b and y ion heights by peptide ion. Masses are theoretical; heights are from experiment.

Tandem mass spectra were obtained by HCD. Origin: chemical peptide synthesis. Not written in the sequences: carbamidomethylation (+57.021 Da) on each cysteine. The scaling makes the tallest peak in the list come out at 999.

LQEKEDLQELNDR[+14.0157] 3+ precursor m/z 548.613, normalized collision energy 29
189.135 260 y1
242.150 390 b2
266.148 30 y4^2
304.162 50 y2
371.193 30 b3
372.182 90 b6^2
394.698 20 y6^2
418.204 549 y3
428.724 100 b7^2
492.753 70 b8^2
531.289 669 y4
557.275 40 b9^2
637.323 140 y10^2
660.331 999 y5
701.844 490 y11^2
743.357 430 b6
765.873 160 y12^2
788.390 240 y6
856.441 270 b7
901.474 40 y7
984.500 80 b8
1016.501 30 y8
1113.542 70 b9
1145.543 90 y9

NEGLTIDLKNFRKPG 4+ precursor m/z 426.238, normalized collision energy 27
173.092 100 y2
244.093 150 b2
301.114 30 b3
301.187 20 y3
320.531 809 y8^3
358.873 90 y9^3
359.703 70 y6^2
396.568 480 y10^3
414.198 20 b4
423.751 210 y7^2
430.251 569 y11^3
457.288 20 y4
467.945 90 y12^3
480.293 350 y8^2
486.952 150 y13^3
537.806 999 y9^2
594.348 400 y10^2
604.357 30 y5
644.872 789 y11^2
718.399 130 y6
729.925 30 y13^2
846.494 40 y7
1074.605 30 y9

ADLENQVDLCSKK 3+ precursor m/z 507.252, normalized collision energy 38
147.113 250 y1
187.071 400 b2
275.208 200 y2
300.155 120 b3
318.181 50 y5^2
362.240 250 y3
522.270 440 y4
546.279 140 y9^2
610.801 40 y10^2
635.354 529 y5
750.381 999 y6
849.450 609 y7
977.508 150 y8
1091.551 210 y9

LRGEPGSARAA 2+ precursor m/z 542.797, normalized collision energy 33
161.092 100 y2
270.192 150 b2
315.172 60 y7^2
317.193 40 y3
327.214 30 b3
384.704 40 b8^2
456.257 509 b4
462.754 470 b9^2
486.254 120 y10^2
498.273 160 b10^2
532.284 40 y6
610.331 60 b6
629.337 999 y7
697.363 150 b7
758.379 40 y8
768.400 100 b8
815.401 619 y9

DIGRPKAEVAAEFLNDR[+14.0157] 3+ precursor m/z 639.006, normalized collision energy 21
189.135 60 y1
229.118 80 b2
304.162 40 y2
418.204 340 y3
442.241 150 b4
475.241 40 y8^2
483.772 549 b9^2
519.291 849 b10^2
524.775 70 y9^2
531.289 490 y4
554.809 799 b11^2
619.330 999 b12^2
678.357 799 y5
692.865 589 b13^2
737.388 200 y13^2
738.426 200 b7
749.407 390 b14^2
807.400 659 y6
843.950 170 y15^2
863.942 260 b16^2
878.437 599 y7
949.474 450 y8

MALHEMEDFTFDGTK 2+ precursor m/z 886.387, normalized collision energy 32
147.113 290 y1
203.085 390 b2
248.160 150 y2
305.182 789 y3
316.169 60 b3
408.200 60 y7^2
420.209 370 y4
453.228 430 b4
567.277 300 y5
582.270 500 b5
668.325 250 y6
713.311 170 b6
728.806 999 y12^2
785.348 170 y13^2
815.393 320 y7
820.867 100 y14^2
842.354 120 b7
930.420 250 y8
957.380 250 b8
1059.463 260 y9
1104.449 140 b9
1190.503 739 y10
1205.497 90 b10
1319.546 749 y11
1456.605 210 y12
1467.592 90 b12
1524.613 20 b13
1569.689 40 y13
1625.661 20 b14

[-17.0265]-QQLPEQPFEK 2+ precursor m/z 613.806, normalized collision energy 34
147.113 400 y1
240.098 569 b2
276.155 130 y2
353.182 140 b3
423.224 60 y3
437.719 999 y7^2
494.261 40 y8^2
520.277 969 y4
648.335 150 y5
777.378 270 y6
874.430 949 y7